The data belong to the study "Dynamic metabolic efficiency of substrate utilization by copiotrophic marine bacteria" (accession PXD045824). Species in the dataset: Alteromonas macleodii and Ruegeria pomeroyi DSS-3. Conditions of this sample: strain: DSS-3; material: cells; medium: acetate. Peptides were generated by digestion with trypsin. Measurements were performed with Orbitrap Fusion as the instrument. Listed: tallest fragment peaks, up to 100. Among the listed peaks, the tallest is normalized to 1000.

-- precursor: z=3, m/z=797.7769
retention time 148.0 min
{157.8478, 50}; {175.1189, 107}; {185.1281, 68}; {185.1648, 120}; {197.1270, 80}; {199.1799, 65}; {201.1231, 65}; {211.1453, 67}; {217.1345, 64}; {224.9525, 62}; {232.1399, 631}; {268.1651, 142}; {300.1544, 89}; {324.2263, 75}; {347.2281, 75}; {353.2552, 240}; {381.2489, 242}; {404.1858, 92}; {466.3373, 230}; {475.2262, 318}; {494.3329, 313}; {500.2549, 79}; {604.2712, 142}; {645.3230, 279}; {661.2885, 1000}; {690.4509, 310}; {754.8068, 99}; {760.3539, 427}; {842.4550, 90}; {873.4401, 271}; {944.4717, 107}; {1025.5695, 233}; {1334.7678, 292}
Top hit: LGPLLPVPFTLADLALVGEAGDGR - almost certain, 99%
Modified residues: none
Matched intensity: 85%
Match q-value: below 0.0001
Source protein: Phosphonate metabolism protein (SPO0475, Q5LW67)
Species: Ruegeria pomeroyi
Precursor neutral mass: 2390.309 Da
Stretches of unproven order: L1-P3, P6-V7, P8-D13, G21-D22
Peak identities: 661.2885 = y7; 232.1399 = y2; 760.3539 = y8; 475.2262 = y5; 494.3329 = b5; 690.4509 = b7; 1334.7678 = b13; 645.3230 = internal PFTLAD; 873.4401 = y9; 381.2489 = b4; 353.2552 = a4; 466.3373 = a5; 268.1651 = b3; 604.2712 = y6; 175.1189 = y1; 944.4717 = y10; 404.1858 = y4; 300.1544 = internal LAD; 197.1270 = internal PV; 324.2263 = internal PLL; 185.1281 = internal LA; 211.1453 = internal PL